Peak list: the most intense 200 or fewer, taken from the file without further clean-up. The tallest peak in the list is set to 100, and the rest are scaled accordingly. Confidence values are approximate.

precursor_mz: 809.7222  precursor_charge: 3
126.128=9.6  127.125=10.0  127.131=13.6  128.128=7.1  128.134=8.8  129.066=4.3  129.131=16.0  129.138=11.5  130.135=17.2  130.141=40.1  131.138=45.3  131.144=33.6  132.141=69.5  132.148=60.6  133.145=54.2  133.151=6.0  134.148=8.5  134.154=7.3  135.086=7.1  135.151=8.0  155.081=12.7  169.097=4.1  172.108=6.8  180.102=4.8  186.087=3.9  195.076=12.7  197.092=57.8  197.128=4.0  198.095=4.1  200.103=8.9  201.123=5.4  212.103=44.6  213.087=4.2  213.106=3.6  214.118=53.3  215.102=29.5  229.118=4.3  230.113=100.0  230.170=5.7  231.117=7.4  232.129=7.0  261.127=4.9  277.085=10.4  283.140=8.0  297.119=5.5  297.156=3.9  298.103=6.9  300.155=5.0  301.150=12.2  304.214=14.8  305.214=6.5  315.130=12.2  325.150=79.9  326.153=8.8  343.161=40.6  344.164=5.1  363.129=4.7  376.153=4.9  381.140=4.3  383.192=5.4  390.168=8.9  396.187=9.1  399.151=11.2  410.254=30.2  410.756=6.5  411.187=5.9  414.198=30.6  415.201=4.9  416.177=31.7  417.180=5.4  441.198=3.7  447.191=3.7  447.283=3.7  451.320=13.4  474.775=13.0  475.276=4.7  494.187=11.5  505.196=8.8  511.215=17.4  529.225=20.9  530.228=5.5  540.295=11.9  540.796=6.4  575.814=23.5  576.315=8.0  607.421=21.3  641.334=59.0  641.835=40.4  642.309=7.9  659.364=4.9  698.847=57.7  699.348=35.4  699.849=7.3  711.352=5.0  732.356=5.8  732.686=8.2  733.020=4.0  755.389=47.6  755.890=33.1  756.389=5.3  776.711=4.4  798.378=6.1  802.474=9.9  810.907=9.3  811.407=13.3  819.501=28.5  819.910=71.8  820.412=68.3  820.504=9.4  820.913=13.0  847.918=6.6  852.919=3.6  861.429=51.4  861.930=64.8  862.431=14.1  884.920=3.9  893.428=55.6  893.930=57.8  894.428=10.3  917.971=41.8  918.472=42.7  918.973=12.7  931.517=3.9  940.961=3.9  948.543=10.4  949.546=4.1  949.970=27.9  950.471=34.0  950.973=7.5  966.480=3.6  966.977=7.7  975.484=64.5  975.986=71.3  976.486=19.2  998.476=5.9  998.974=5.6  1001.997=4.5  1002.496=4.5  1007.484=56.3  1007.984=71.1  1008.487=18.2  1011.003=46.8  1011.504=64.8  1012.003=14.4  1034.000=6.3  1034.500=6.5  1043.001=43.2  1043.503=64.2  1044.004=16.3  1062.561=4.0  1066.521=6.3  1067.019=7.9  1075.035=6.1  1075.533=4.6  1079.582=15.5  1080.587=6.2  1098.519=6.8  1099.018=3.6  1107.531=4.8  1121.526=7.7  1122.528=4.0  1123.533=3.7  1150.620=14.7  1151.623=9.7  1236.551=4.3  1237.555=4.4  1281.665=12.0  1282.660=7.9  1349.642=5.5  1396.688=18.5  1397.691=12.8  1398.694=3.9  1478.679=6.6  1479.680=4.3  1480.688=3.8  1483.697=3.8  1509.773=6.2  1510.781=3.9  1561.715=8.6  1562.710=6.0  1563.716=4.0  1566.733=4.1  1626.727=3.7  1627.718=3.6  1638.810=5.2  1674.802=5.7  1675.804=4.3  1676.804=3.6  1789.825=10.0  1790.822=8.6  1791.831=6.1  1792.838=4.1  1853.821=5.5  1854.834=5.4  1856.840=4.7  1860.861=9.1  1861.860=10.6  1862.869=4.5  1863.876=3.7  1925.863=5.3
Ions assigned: 451.320 y(1) +K(tmtpro), 607.421 y(2) +R, 304.214 y(2)^2, 819.501 y(4) +PD, 410.254 y(4)^2, 948.543 y(5) +E, 474.775 y(5)^2, 1079.582 y(6) +M, 540.295 y(6)^2, 1150.620 y(7) +A, 575.814 y(7)^2, 1281.665 y(8) +M, 641.334 y(8)^2, 1396.688 y(9) +D, 698.847 y(9)^2, 1509.773 y(10) +L, 755.389 y(10)^2, 1638.810 y(11) +E, 819.910 y(11)^2, 893.428 y(12)^2 +M(ox), 949.970 y(13)^2 +L, 1007.484 y(14)^2 +D, 1043.001 y(15)^2 +A, 215.102 b(2) +(ac)-AT, 343.161 b(3) +Q, 414.198 b(4) +A, 529.225 b(5) +D, 642.309 b(6) +L, 802.474 y(4)-NH3, 931.517 y(5)-NH3, 1062.561 y(6)-NH3, 861.429 y(12)-CH4SO^2, 884.920 y(12)-NH3^2, 917.971 y(13)-CH4SO^2, 940.961 y(13)-H2O^2, 975.484 y(14)-CH4SO^2, 998.476 y(14)-H2O^2, 1011.003 y(15)-CH4SO^2, 1034.000 y(15)-H2O^2, 1098.519 y(16)-NH3^2, 197.092 b(2)-H2O, 325.150 b(3)-H2O, 396.187 b(4)-H2O, 511.215 b(5)-H2O, 172.108 internal QA-CO, 200.103 internal QA, 201.123 internal DL-CO, 212.103 internal TQ-H2O, 213.087 internal PD, 229.118 internal DL, 230.113 internal TQ, 261.127 internal LM(ox), 277.085 internal M(ox)E, 283.140 internal TQA-H2O, 300.155 internal ADL, 301.150 internal TQA, 315.130 internal QAD, 376.153 internal DLM(ox), 390.168 internal LM(ox)E, 416.177 internal TQAD, 447.191 internal ADLM(ox), 505.196 internal DLM(ox)E, 305.214 tag ion, 126.128 reporter ion, 127.125 reporter ion, 127.131 reporter ion, 128.128 reporter ion, 128.134 reporter ion, 129.131 reporter ion, 129.138 reporter ion, 130.135 reporter ion, 130.141 reporter ion, 131.138 reporter ion, 131.144 reporter ion, 132.141 reporter ion, 132.148 reporter ion, 133.145 reporter ion, 133.151 reporter ion, 134.148 reporter ion, 134.154 reporter ion, 135.151 reporter ion, 198.095 b(2)-H2O isotope, 213.106 internal TQ-H2O isotope, 231.117 internal TQ isotope, 326.153 b(3)-H2O isotope, 344.164 b(3) isotope, 410.756 y(4)^2 isotope, 415.201 b(4) isotope, 417.180 internal TQAD isotope, 475.276 y(5)^2 isotope, 530.228 b(5) isotope, 540.796 y(6)^2 isotope, 576.315 y(7)^2 isotope, 641.835 y(8)^2 isotope, 699.348 y(9)^2 isotope, 699.849 y(9)^2 2nd isotope, 755.890 y(10)^2 isotope, 756.389 y(10)^2 2nd isotope, 820.412 y(11)^2 isotope, 820.504 y(4) isotope, 820.913 y(11)^2 2nd isotope, 861.930 y(12)-CH4SO^2 isotope, 862.431 y(12)-CH4SO^2 2nd isotope, 893.930 y(12)^2 isotope, 894.428 y(12)^2 2nd isotope, 918.472 y(13)-CH4SO^2 isotope, 918.973 y(13)-CH4SO^2 2nd isotope, 949.546 y(5) isotope, 950.471 y(13)^2 isotope, 950.973 y(13)^2 2nd isotope, 975.986 y(14)-CH4SO^2 isotope, 976.486 y(14)-CH4SO^2 2nd isotope, 998.974 y(14)-H2O^2 isotope, 1007.984 y(14)^2 isotope, 1008.487 y(14)^2 2nd isotope, 1011.504 y(15)-CH4SO^2 isotope, 1012.003 y(15)-CH4SO^2 2nd isotope, 1034.500 y(15)-H2O^2 isotope, 1043.503 y(15)^2 isotope, 1044.004 y(15)^2 2nd isotope, 1080.587 y(6) isotope, 1099.018 y(16)-NH3^2 isotope, 1151.623 y(7) isotope, 1282.660 y(8) isotope, 1397.691 y(9) isotope, 1398.694 y(9) 2nd isotope, 1510.781 y(10) isotope
Peptide call: (ac)-ATQADLM(ox)ELDMAMEPDRK(tmtpro) [99%]
Calculated mass: 2426.1452 Da; Precursor error: -0.2 ppm; Bond coverage: 15 of 17; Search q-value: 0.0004; Taxon: Mus musculus; Residues the ladder does not order: A1-T2, P15-D16

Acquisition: The biological material was derived from Mus musculus. The sample: extract: streptavidin-enriched biotinylated proteins; fraction: fraction 2. The digesting enzyme was trypsin. Fragmentation was carried out by HCD.